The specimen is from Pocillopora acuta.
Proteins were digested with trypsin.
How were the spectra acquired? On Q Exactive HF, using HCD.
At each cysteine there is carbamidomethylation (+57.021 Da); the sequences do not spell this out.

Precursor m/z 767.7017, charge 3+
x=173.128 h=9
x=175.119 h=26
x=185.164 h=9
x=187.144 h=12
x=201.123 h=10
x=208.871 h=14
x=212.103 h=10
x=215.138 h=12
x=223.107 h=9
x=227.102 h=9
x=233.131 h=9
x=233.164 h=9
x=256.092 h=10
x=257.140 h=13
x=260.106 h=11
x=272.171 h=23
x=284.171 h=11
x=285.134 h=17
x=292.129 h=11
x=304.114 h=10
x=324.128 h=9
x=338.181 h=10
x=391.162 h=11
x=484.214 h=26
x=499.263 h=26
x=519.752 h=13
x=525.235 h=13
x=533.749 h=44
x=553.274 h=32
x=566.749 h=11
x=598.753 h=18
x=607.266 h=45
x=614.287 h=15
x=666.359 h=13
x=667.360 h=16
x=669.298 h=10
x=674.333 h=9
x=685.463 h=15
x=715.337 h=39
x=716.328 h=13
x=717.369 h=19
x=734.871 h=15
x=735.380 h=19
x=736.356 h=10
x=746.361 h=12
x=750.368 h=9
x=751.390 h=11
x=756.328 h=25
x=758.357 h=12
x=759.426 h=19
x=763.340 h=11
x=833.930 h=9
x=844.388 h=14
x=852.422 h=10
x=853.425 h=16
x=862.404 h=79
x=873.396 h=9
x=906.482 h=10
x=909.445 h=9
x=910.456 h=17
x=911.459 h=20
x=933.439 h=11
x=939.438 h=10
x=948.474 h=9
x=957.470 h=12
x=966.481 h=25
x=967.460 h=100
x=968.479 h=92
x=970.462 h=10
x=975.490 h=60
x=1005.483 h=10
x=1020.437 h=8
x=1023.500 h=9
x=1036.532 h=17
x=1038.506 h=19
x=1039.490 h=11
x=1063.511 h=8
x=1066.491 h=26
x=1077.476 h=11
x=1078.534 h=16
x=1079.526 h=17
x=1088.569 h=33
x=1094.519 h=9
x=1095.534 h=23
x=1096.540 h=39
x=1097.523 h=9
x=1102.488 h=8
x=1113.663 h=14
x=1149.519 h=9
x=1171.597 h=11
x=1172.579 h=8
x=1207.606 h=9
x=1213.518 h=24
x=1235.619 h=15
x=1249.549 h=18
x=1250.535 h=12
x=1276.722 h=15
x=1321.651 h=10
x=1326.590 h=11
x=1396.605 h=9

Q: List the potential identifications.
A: NGDRPESPNVM[Oxidation]IIFTDGGTHK (99%)

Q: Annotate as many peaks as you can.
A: 284.171 y2, 484.214 b9^2+, 499.263 y5, 525.235 b10-17^2+, 533.749 b10^2+, 598.753 b11-17^2+, 607.266 b11^2+, 614.287 y6, 669.298 b6, 715.337 y7, 756.328 b7, 844.388 y8-18, 862.404 y8, 957.470 y9-18, 975.490 y9, 1066.491 b10, 1088.569 y10, 1213.518 b11, 1235.619 y11

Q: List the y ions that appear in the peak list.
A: y2, y5, y6, y7, y8, y9, y10 and y11.